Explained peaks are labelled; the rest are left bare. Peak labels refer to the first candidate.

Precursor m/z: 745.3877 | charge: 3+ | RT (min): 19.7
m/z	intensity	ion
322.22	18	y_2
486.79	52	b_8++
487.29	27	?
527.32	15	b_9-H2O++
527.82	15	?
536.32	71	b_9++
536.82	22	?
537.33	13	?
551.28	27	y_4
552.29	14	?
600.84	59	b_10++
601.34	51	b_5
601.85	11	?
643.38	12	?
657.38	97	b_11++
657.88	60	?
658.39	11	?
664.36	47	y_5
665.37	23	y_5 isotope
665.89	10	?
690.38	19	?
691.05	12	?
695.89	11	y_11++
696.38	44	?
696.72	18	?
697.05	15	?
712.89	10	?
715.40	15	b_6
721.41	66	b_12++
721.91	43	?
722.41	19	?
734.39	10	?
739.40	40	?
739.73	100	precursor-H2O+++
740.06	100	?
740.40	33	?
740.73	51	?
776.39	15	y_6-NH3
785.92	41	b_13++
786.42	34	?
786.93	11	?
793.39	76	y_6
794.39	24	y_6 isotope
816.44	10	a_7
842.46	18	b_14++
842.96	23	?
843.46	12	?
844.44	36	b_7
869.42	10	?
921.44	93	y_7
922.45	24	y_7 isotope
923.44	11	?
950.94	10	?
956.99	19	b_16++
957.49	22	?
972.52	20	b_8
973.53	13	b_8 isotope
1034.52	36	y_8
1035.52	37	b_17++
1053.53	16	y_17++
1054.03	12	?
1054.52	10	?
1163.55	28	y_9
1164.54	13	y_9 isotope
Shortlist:
1. KNTRTNEKVELQELNDRF | 99%
Modifications: none
Elemental formula: C94H156N30O33
Theoretical neutral mass: 2233.1451 Da
Matched intensity: 61%
Bond coverage: 13 of 17
Source protein: Vimentin (VIM, P08670)
Protein positions: 97-114
Taxon: Homo sapiens
Stretches of unproven order: N2-T5, N15-D16

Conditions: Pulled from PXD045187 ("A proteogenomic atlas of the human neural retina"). Species of origin: Homo sapiens. The sample: material: neural retina; clinical group: healthy (no visual impairment). Cleaved with chymotrypsin. Instrument for these spectra: timsTOF Pro 2. MS2 resolution: low (0.5 m/z tolerance).